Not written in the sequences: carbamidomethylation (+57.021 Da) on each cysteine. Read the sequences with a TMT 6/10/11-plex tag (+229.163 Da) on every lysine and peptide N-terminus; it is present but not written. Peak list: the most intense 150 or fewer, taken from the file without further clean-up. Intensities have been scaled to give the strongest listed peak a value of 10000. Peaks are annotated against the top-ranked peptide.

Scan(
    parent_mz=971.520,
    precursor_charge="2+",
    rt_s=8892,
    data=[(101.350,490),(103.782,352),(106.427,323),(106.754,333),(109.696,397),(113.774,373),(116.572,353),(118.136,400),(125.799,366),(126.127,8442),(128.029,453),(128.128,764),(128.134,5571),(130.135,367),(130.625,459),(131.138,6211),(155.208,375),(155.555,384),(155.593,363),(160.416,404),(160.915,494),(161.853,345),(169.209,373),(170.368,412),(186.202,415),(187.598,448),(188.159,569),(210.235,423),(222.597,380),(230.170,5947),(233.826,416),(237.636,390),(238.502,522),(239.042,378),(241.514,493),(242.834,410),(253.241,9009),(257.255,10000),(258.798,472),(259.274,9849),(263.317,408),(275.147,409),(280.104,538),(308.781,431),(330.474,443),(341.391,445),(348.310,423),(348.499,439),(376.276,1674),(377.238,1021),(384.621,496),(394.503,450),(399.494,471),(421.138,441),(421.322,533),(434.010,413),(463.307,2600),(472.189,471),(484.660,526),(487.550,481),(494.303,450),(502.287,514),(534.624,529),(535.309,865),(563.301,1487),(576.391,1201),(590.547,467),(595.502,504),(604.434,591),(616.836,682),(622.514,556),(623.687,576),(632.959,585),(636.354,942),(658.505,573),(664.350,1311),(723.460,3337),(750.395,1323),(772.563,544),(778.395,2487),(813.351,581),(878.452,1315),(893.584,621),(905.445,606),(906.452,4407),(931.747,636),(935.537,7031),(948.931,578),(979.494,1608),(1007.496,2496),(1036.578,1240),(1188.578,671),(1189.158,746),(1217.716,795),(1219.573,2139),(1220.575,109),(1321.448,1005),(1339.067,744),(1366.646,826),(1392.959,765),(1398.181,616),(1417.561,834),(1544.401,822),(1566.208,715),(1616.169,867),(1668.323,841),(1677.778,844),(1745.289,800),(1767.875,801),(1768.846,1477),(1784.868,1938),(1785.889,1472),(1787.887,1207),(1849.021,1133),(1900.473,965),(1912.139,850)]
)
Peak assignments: 126.127: tag reporter, 935.537: y6, 131.138: tag reporter, 230.170: tag ion, 128.134: tag reporter, 906.452: b6, 723.460: y4, 463.307: y2, 1007.496: b7, 778.395: b5, 1219.573: b9, 376.276: y1, 563.301: b3, 750.395: a5, 878.452: a6, 664.350: b4, 1036.578: y7, 576.391: y3, 377.238: b1, 636.354: a4, 535.309: a3, 1366.646: b10, 128.128: tag reporter, 130.135: tag reporter, 1220.575: b9 isotope
Proposed sequence: FGETNQTPDFLSK - confident, 99%
Molecular formula: C82[13C]8H138N18[15N]2O27; Calculated monoisotopic mass: 1941.0249 Da; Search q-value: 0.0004; Organism: Mytilus galloprovincialis; Neutral mass: 1941.025 Da

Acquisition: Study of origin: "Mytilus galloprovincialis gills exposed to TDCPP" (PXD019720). In terms of species, the sample is from Mytilus galloprovincialis. Experimental condition: run type: fraction series; material: gills; mixed conditions: control, solvent control (acetone) and TDCPP 10 µg/L at 7 and 28 days; extract: high pH reversed-phase peptide fraction; fraction: fraction 5. The digest was prepared with trypsin. Instrument of acquisition: LTQ Orbitrap Elite.